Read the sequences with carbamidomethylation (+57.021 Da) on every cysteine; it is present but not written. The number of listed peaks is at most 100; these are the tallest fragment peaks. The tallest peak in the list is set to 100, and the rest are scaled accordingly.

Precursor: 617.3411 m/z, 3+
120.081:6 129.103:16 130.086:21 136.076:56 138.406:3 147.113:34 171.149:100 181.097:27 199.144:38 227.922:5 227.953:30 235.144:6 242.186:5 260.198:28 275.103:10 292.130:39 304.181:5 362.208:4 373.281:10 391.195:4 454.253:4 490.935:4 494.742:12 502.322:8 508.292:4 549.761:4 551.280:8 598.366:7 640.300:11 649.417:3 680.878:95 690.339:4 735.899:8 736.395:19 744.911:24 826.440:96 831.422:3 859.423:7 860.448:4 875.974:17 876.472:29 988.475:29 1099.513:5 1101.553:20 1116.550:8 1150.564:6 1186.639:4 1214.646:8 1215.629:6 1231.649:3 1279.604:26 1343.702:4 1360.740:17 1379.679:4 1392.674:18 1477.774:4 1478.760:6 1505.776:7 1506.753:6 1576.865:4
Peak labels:
* 120.08 = imm. F
* 129.10 = y1-H2O
* 130.09 = y1-NH3
* 136.08 = imm. Y
* 147.11 = y1
* 171.15 = a2
* 199.14 = b2
* 242.19 = y2-H2O
* 260.20 = y2
* 292.13 = YQ internal
* 362.21 = b3
* 373.28 = y3
* 391.20 = VYQ internal
* 502.32 = y4
* 680.88 = y11²⁺
* 735.90 = y12-H2O²⁺
* 736.40 = y12-NH3²⁺
* 744.91 = y12²⁺
* 826.44 = y13²⁺
* 875.97 = y14²⁺
* 876.47 = y14²⁺ isotope
* 1360.74 = y11
Proposed peptide: VVYQPERISFEELLK
Probability correct: 99%
Next best: none
Modified residues: none
Elemental formula: C86H136N20O25
Monoisotopic mass: 1848.9985 Da
Cleavages seen: 8 of 14
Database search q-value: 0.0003
Order not fixed by the main ion series: P5-E11

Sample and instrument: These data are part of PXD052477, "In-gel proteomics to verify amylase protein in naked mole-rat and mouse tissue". Species in the dataset: Mus musculus and Heterocephalus glaber. Conditions of this sample: extract: in-gel tryptic digest. Proteins were subjected to digestion with trypsin. Run on Orbitrap Exploris 480, fragmented with HCD.